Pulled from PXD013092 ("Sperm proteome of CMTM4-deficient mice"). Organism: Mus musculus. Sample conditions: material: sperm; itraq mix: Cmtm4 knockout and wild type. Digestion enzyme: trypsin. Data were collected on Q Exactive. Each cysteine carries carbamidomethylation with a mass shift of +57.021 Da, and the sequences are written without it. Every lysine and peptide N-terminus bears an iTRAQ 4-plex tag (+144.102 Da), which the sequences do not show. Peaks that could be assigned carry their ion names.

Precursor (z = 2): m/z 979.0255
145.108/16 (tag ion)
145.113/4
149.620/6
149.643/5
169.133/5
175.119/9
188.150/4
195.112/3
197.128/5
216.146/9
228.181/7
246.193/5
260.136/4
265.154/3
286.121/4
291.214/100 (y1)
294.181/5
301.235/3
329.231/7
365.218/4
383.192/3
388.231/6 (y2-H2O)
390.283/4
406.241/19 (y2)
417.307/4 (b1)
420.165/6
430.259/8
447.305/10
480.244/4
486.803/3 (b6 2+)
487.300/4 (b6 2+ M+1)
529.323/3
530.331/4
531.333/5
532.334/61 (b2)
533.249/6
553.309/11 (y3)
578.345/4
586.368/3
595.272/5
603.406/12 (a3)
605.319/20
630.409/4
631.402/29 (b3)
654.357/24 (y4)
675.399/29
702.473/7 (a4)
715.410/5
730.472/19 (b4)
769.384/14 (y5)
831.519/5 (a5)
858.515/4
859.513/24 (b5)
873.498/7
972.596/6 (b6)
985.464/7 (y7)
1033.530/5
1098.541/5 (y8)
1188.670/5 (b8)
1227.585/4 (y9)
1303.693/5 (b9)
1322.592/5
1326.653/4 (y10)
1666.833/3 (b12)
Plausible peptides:
#1 KDVVELTDDTFDK 0.99
Modifications: only the fixed ones; Monoisotopic mass: 1956.0417 Da; Error: -2.7 ppm; Matched intensity: 62%; Cleavages seen: 11 of 12; Source protein: Protein disulfide-isomerase A6 (Pdia6, Q922R8); Residues: 160-172; Taxon: Mus musculus; Order taken from the database: T7-D8